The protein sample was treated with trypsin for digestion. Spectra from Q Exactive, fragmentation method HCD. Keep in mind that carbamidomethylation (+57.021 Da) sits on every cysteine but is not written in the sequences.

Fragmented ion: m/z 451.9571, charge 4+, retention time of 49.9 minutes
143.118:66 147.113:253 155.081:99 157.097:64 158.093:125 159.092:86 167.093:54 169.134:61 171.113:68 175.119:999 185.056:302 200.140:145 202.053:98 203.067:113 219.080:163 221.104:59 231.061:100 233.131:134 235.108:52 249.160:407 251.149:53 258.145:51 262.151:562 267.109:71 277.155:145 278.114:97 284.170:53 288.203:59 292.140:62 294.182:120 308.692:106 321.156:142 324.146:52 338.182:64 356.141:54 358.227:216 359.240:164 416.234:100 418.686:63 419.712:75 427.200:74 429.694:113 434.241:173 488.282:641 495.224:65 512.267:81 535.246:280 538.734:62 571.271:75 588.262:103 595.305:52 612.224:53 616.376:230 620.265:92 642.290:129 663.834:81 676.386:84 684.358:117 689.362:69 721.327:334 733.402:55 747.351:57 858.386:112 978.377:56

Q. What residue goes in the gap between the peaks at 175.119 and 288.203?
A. The two peaks differ by 113.084; this matches leucine or isoleucine (L/I), residue mass 113.084.

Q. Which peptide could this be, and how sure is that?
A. DDTM(ox)HETEDVKEAIR (confident)

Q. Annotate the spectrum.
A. y1 (175.119); y2 (288.203); y3 (359.240); y4 (488.282); y5 (616.376); y5 2+ (308.692); y6 2+ (358.227); y10 2+ (595.305); y11 2+ (663.834); b2 (231.061); y1-NH3 (158.093); a2 (203.067)

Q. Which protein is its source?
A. Cytochrome b-c1 complex subunit 7 (Uqcrb, K3W4V0), residues 35 to 49 (other genes whose proteins hold it: 1).